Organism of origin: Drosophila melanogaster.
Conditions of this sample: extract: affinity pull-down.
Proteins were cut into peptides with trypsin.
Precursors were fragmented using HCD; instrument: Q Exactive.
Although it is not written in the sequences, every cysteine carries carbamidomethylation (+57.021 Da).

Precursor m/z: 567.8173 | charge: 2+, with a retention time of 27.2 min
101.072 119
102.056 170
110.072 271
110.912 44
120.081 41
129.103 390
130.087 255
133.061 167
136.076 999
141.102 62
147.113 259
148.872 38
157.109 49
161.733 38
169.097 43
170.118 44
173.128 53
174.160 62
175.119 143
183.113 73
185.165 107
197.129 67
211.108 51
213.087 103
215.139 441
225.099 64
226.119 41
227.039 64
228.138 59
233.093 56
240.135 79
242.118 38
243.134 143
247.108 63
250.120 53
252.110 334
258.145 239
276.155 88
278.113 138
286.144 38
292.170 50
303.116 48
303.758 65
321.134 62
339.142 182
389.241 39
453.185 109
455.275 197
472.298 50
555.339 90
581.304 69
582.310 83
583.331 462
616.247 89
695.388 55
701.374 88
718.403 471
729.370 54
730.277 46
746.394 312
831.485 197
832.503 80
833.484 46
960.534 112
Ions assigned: [(147.113, "y1 +K"), (276.155, "y2 +E"), (389.241, "y3 +I"), (455.275, "b4"), (228.138, "b4²⁺"), (583.331, "b5 +Q"), (292.170, "b5²⁺"), (746.394, "b6 +Y"), (129.103, "y1-H2O"), (130.087, "y1-NH3"), (258.145, "y2-H2O"), (729.370, "b6-NH3"), (555.339, "a5"), (718.403, "a6"), (101.072, "Q immonium"), (102.056, "E immonium"), (136.076, "Y immonium")]
Ranked matches:
1) RQVAQYIEK 0.95
Modifications: none
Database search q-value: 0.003
Residues whose order the peaks leave open: R1-A4